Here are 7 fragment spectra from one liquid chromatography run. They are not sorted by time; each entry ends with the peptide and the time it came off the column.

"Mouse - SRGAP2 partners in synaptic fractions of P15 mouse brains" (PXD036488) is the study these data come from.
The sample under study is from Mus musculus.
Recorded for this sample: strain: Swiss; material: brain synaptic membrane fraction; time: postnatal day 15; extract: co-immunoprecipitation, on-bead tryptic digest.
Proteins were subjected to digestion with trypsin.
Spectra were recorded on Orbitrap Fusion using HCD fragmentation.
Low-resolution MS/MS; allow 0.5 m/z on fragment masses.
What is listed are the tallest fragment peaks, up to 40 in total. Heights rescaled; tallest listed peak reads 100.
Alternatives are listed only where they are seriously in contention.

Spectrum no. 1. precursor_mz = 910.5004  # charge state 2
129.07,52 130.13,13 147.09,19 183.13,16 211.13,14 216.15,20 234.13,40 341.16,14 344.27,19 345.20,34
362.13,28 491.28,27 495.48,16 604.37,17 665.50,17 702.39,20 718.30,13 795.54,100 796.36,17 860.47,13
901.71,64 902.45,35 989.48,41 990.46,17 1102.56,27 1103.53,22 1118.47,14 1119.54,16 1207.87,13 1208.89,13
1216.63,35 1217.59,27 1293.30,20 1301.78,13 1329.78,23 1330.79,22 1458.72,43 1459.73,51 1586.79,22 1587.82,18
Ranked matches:
1. ALRTFLSAELNLEQSK 0.99
What each peak is:
129.07 y1-H2O
147.09 y1
216.15 y2-H2O
234.13 y2
341.16 b3
362.13 y3
491.28 y4
495.48 b9++
604.37 y5
665.50 b12++
702.39 b6
718.30 y6
860.47 b8
901.71 prec-H2O++
902.45 prec-NH3++
989.48 b9
990.46 b9 13C
1102.56 b10
1103.53 b10 13C
1118.47 y10
1216.63 b11
1217.59 b11 13C
1329.78 b12
1330.79 b12 13C
1458.72 b13
1586.79 b14
1587.82 b14 13C
Eluted at 57.5 min

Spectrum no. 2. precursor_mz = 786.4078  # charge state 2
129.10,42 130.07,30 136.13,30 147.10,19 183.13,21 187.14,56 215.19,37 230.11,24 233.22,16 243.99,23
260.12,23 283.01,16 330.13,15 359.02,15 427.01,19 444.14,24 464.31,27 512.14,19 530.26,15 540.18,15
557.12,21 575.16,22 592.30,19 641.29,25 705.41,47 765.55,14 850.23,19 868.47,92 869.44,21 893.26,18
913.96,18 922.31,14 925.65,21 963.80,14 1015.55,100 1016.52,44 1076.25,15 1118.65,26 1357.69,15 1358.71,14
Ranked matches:
1. DVDNLFYLQGFLK 0.99
What each peak is:
129.10 y1-H2O
136.13 imm. Y
147.10 y1
187.14 a2
215.19 b2
260.12 y2
330.13 b3
427.01 b4-NH3
444.14 b4
464.31 y4
540.18 b5-NH3
557.12 b5
592.30 y5
705.41 y6
868.47 y7
869.44 y7 13C
1015.55 y8
1016.52 y8 13C
1357.69 y11
1358.71 y11 13C
Eluted at 109.8 min

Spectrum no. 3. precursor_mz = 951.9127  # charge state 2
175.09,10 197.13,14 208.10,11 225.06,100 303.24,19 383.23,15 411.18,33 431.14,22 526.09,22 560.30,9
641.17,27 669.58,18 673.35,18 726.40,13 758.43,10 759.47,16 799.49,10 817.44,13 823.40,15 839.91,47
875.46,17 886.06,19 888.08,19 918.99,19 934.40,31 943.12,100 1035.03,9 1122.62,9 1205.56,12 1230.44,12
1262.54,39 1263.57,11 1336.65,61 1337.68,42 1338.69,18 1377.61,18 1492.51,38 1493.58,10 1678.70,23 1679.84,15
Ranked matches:
1. SHWDDGTNDSDLEKGAR 0.99
What each peak is:
175.09 y1
197.13 a2
225.06 b2
303.24 y3
383.23 a3
411.18 b3
431.14 y4
526.09 b4
560.30 y5
641.17 b5
673.35 y6
839.91 y15++
875.46 y8
943.12 prec-H2O++
1205.56 y11
1230.44 b11
1262.54 y12
1263.57 y12 13C
1377.61 y13
1492.51 y14
1493.58 y14 13C
1678.70 y15
1679.84 y15 13C
Eluted at 18.8 min

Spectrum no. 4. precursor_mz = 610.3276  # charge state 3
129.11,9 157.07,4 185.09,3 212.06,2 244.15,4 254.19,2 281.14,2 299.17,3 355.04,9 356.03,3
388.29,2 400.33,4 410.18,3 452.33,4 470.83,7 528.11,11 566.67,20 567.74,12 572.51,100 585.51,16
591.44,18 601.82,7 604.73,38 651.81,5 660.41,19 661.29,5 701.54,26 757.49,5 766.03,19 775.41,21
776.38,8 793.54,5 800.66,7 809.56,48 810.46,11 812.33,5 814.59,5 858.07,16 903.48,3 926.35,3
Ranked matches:
1. GGPSEVRENKDFIRPK 0.99
What each peak is:
129.11 y1-H2O
212.06 b3
244.15 y2
281.14 b4-H2O
299.17 b4
388.29 y6++
400.33 y3
410.18 b5-H2O
452.33 y7++
528.11 b10++
566.67 y14-H2O+++ or y14-NH3+++
572.51 y14+++
585.51 b11++
591.44 y15+++
604.73 prec-H2O+++
651.81 y10++
660.41 y5
661.29 y5 13C
701.54 y11++
766.03 y12++
775.41 y6
776.38 y6 13C
793.54 b14++
809.56 y13++
812.33 b8
858.07 y14++
903.48 y7
926.35 b9
Eluted at 17.5 min

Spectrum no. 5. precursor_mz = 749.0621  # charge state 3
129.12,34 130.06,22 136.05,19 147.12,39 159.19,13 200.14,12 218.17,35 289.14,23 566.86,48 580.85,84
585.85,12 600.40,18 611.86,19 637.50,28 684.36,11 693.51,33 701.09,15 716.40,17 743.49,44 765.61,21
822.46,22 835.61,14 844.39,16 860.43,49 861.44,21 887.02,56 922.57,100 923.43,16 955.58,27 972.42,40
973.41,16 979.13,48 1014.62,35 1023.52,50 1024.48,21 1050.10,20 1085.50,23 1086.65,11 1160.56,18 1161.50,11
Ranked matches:
1. ISVRFQEYHIQQNEALAAK 0.99
What each peak is:
129.12 y1-H2O
136.05 imm. Y
147.12 y1
200.14 y2-H2O
218.17 y2
289.14 y3
580.85 b9++
611.86 y11++
637.50 b10++
684.36 y12-H2O++
693.51 y12++
716.40 y7
765.61 b12++
844.39 y8
860.43 b7
861.44 b7 13C
887.02 b14++
922.57 b15++
972.42 y9
979.13 b16++
1014.62 b17++
1023.52 b8
1024.48 b8 13C
1050.10 b18++
1085.50 y10
1086.65 y10 13C
1160.56 b9
1161.50 b9 13C
Eluted at 37.7 min

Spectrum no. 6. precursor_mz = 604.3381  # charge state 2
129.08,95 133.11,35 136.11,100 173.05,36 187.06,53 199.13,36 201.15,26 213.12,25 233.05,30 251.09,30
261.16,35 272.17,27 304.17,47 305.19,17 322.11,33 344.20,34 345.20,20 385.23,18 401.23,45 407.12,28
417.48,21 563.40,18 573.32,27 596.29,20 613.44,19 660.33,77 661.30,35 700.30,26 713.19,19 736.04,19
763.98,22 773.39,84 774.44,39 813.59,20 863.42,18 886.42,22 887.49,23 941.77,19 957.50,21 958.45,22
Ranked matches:
1. YSALLSGDLRI 0.99
What each peak is:
233.05 b2-H2O
251.09 b2
304.17 b3-H2O
322.11 b3
401.23 y3
407.12 a4
573.32 y5
596.29 prec-NH3++
660.33 y6
661.30 y6 13C
773.39 y7
774.44 y7 13C
886.42 y8
957.50 y9
Eluted at 67.4 min

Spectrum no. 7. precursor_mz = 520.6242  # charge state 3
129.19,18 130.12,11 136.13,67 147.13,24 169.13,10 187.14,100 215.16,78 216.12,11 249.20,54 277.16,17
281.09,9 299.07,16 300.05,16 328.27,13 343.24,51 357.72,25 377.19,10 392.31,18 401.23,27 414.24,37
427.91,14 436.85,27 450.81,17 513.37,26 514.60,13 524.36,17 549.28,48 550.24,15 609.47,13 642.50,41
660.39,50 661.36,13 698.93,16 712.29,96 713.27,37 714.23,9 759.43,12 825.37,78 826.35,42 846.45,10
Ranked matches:
1. YLKGHDSVFVAPVK 0.99
What each peak is:
129.19 y1-H2O
136.13 imm. Y
147.13 y1
249.20 a2
277.16 b2
343.24 y3
357.72 b6++
392.31 b7-H2O++
401.23 b7++
414.24 y4
450.81 b8++
513.37 y5
524.36 b9++
609.47 b11++
642.50 y12++
660.39 y6
661.36 y6 13C
759.43 y7
846.45 y8
Eluted at 24.5 min